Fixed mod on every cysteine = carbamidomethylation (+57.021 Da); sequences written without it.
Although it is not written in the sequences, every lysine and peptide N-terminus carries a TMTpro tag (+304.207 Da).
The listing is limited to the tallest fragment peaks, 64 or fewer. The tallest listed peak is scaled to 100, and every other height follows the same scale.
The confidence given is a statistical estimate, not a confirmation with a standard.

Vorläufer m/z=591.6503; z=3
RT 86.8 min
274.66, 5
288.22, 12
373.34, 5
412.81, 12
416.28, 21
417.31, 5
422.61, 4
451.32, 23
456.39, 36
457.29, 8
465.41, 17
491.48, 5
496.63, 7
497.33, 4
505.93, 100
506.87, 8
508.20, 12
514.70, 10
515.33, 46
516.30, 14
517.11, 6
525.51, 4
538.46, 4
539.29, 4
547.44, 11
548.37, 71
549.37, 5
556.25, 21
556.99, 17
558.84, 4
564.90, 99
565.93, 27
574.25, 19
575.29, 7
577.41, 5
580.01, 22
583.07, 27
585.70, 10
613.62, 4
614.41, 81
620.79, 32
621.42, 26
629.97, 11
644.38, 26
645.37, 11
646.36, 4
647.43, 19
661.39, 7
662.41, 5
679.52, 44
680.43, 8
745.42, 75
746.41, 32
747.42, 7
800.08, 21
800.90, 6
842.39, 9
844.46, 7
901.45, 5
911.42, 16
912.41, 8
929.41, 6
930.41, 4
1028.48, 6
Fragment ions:
b7-H2O^2: 505.93
y6: 745.42
y4: 515.33
b10^2: 679.52
b6-H2O^2: 456.39
y6 iso1: 746.41
b9-H2O^2: 620.79
y5: 644.38
b8-H2O^2: 556.25
y3: 416.28
b12^2: 800.08
b3-H2O: 574.25
b6^2: 465.41
b6-H2O: 911.42
y4 iso1: 516.30
y2: 288.22
y5 iso1: 645.37
b9^2: 629.97
b7^2: 514.70
parent-H2O^3: 585.70
b5: 842.39
b6-H2O iso1: 912.41
y7: 844.46
b3-H2O iso1: 575.29
b6: 929.41
b7: 1028.48
y3 iso1: 417.31
y6^2: 373.34
b6 iso1: 930.41
y4-H2O: 497.33
Assignment: ESASYSVTEVQLR (high)
Mods: only the fixed ones; Theoretical neutral mass: 1771.9277 Da; Bonds covered: 8 of 12; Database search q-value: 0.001; From protein: Fanconi anemia group J protein (BRIP1, Q9BX63); Protein positions: 404-416; Taxon: Homo sapiens; Measured neutral mass: 1771.929 Da

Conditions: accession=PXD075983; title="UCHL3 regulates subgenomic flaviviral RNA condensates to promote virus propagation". Species sampled: Homo sapiens. The sample: strain: HEK293; material: streptavidin pulldown of cell lysate; extract: biotinylated proteins (BASU proximity labelling, streptavidin enrichment); mixed conditions: ZIKV sfRNA-BoxB or control RNA motif, Zika virus or mock infection. Digest: trypsin. Instrument: Q Exactive HF; fragmentation: CID. Fragments were measured at unit resolution, so match them within 0.5 m/z.